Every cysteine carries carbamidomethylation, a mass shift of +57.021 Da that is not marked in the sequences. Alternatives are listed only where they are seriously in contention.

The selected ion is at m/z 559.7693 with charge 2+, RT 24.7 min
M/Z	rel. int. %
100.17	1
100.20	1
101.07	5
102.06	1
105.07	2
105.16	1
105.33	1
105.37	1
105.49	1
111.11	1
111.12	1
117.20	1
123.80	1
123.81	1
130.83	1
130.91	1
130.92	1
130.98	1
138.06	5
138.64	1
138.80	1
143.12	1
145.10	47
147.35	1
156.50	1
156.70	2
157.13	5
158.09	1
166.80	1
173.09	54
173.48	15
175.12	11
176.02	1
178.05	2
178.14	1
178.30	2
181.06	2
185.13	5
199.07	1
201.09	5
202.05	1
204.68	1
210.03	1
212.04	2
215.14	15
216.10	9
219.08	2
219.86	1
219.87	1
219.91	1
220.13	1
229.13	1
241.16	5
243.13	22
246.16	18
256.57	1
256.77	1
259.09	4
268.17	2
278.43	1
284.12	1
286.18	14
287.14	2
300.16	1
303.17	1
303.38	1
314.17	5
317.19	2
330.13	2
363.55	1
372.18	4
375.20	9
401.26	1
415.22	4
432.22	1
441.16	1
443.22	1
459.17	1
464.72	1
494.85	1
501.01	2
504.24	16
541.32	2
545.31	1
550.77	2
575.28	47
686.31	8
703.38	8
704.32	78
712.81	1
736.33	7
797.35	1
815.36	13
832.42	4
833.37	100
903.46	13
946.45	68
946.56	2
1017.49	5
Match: TALEEAEEAR (prob. 0.99)
Modified residues: none
Chemical formula: C45H75N13O20
Mass error: -1.0 ppm
Backbone bonds with an ion: 9 of 9
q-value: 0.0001
Protein's organism: Nitratidesulfovibrio vulgaris
Observed mass: 1117.524 Da
Ions assigned:
102.06  Imm-E
145.10  a2
157.13  internal AL-28
158.09  y1-17
173.09  b2
175.12  y1
185.13  internal AL
201.09  internal EA
215.14  internal LE-28
229.13  y2-17
243.13  internal LE
246.16  y2
259.09  internal EE
268.17  b3-18
286.18  b3
314.17  internal ALE
330.13  internal EEA
372.18  internal LEE
375.20  y3
415.22  b4
443.22  internal ALEE
459.17  internal EEAE
464.72  y8-18^2
504.24  y4
550.77  precursor-18^2
575.28  y5
686.31  y6-18
704.32  y6
815.36  y7-18
833.37  y7
946.45  y8
1017.49  y9

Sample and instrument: The sample analysed here came from Nitratidesulfovibrio vulgaris str. Hildenborough. The protein sample was treated with trypsin for digestion. Precursors were fragmented using HCD; instrument: Orbitrap Fusion.